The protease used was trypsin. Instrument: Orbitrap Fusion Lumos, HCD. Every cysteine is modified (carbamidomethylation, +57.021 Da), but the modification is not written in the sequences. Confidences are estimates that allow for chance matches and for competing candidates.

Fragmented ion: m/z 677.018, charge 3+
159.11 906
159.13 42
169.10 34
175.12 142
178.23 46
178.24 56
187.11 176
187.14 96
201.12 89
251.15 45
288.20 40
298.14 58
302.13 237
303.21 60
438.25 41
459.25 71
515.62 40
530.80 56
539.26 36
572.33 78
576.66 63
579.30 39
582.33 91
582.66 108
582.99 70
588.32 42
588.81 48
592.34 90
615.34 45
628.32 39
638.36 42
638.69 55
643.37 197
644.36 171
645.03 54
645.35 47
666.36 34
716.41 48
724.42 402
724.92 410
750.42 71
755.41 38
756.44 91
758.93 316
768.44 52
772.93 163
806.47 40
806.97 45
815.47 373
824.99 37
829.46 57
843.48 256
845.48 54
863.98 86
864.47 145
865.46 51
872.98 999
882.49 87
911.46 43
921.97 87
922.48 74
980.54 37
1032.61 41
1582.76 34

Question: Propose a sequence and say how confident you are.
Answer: SVDIS(+79.97)PTRLHSLALHFR (99%)

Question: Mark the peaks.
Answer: 872.98: y15-H3PO4++; 159.11: a2; 724.92: y12++ isotope; 724.42: y12++; 815.47: y14-H3PO4++; 758.93: y13-H3PO4++; 843.48: y7; 302.13: b3; 643.37: y5; 187.11: b2; 644.36: prec-H3PO4+++; 175.12: y1; 201.12: int. SL; 921.97: y15++; 572.33: y4; 459.25: y3; 588.81: b11-H3PO4++ isotope; 251.15: int. LH; 588.32: b11-H3PO4++; 980.54: y8; 169.10: b2-H2O